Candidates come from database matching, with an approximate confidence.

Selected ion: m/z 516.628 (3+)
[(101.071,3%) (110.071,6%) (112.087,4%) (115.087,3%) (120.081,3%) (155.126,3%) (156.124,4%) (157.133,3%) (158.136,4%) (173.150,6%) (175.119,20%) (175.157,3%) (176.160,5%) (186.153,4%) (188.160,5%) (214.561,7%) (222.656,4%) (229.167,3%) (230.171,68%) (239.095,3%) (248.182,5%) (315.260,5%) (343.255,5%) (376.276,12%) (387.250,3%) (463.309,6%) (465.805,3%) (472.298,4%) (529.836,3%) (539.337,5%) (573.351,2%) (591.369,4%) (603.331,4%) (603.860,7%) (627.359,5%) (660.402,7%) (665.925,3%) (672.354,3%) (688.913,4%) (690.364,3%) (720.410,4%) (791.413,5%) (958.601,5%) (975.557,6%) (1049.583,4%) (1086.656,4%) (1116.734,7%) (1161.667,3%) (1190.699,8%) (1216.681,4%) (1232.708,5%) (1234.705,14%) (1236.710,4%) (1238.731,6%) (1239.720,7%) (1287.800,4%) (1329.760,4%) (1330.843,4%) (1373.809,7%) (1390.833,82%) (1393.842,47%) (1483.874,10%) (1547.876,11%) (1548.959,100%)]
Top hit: [TMT6plex]-NTTGSTIAEIRR, probability 0.90
Explained intensity: 21% | Cleavages seen: 6 of 11 | Taxon: Homo sapiens | Residues whose order the peaks leave open: N1-G4, I7-A8, I10-R11
What each peak is:
ion	m/z
y1	175.119
y3^2	222.656
y4	573.351
b4	603.331
b5	690.364
b6	791.413
y5-NH3	627.359
b5-H2O	672.354
p	1547.876
R-NH3 immonium	112.087
intact tag	230.171

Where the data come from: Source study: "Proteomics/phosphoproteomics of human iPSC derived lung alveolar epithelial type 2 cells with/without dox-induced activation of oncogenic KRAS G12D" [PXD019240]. Sample species: Homo sapiens. Recorded for this sample: strain: iPSC line with NKX2-1 GFP and SFTPC tdTomato reporters; material: iPSC-derived alveolar epithelial type 2 cells; genotype: doxycycline-inducible KRAS G12D in AAVS1; extract: whole proteome; tmt mix: doxycycline vs vehicle. Proteins were digested with trypsin. Mass spectrometer used: Q Exactive HF-X. These are deconvoluted peaks, so an ion of higher charge, the precursor included, can appear at its 1+ m/z.